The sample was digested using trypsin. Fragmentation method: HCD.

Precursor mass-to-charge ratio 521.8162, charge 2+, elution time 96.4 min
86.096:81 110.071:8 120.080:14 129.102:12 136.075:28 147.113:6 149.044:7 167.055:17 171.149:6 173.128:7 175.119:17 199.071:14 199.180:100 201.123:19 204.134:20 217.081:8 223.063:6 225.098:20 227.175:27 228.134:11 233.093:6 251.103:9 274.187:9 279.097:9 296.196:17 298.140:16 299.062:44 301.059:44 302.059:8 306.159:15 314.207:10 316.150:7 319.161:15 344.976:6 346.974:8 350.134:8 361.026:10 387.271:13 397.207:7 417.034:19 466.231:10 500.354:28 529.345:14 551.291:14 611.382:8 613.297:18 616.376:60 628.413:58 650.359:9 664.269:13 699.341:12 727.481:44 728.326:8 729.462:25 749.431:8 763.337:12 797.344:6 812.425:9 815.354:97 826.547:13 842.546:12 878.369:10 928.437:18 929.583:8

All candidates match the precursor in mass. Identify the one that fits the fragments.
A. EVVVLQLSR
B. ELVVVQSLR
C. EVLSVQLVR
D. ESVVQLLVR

(D)
Per candidate, the matched b and y ions number 2 for A, 1 for B, 3 for C and 9 for D.

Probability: 0.99
Explained peaks: L/I immonium = 86.10; y_1 = 175.12; b_2-H2O = 199.07; b_2 = 217.08; y_2 = 274.19; b_3-H2O = 298.14; b_3 = 316.15; y_3 = 387.27; b_4-H2O = 397.21; y_4 = 500.35; y_5-NH3 = 611.38; y_5 = 628.41; y_6 = 727.48; y_7 = 826.55